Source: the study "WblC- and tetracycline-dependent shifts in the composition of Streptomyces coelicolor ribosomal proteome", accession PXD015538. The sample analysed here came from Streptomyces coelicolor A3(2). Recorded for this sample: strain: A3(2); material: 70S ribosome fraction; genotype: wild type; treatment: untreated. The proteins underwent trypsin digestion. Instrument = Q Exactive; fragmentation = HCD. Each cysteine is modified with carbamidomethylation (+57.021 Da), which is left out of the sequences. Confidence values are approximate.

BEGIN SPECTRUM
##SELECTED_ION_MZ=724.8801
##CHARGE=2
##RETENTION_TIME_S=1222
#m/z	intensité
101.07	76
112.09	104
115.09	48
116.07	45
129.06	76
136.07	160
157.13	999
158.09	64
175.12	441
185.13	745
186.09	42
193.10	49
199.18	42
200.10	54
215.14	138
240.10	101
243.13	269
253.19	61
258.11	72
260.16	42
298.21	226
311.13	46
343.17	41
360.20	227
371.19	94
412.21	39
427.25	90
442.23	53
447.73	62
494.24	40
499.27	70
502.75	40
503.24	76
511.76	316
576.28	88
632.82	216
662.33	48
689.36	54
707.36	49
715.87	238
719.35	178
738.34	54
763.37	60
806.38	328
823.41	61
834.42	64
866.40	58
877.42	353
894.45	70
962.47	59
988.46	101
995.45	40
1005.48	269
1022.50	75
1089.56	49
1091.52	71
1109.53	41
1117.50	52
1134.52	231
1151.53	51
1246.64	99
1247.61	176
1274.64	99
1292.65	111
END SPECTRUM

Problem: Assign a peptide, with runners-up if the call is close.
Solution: AILEQASGYRGQR
Estimated probability: 99%

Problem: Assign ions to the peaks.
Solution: [(157.13, "a2"), (185.13, "b2"), (175.12, "y1"), (877.42, "y8-17"), (806.38, "y7-17"), (511.76, "y9^2"), (243.13, "internal LE"), (1005.48, "y9-17"), (715.87, "p-18^2"), (1134.52, "y10-17"), (360.20, "y3"), (298.21, "b3"), (632.82, "y11^2"), (719.35, "y6-17"), (1247.61, "y11-17"), (136.07, "immonium Y"), (215.14, "internal LE-28"), (112.09, "immonium R-17"), (240.10, "internal EQ-18"), (1274.64, "b12"), (1246.64, "a12"), (371.19, "internal LEQ"), (427.25, "b4"), (576.28, "y10^2"), (101.07, "immonium Q"), (503.24, "y9-17^2"), (1022.50, "y9"), (258.11, "internal EQ"), (499.27, "y4-17"), (894.45, "y8"), (158.09, "y1-17"), (447.73, "y8^2"), (823.41, "y7"), (689.36, "y12^2"), (200.10, "internal QA"), (442.23, "internal LEQA"), (1089.56, "b10"), (662.33, "y5-17"), (186.09, "internal GQ"), (343.17, "y3-17"), (502.75, "y9-18^2"), (412.21, "y7^2")]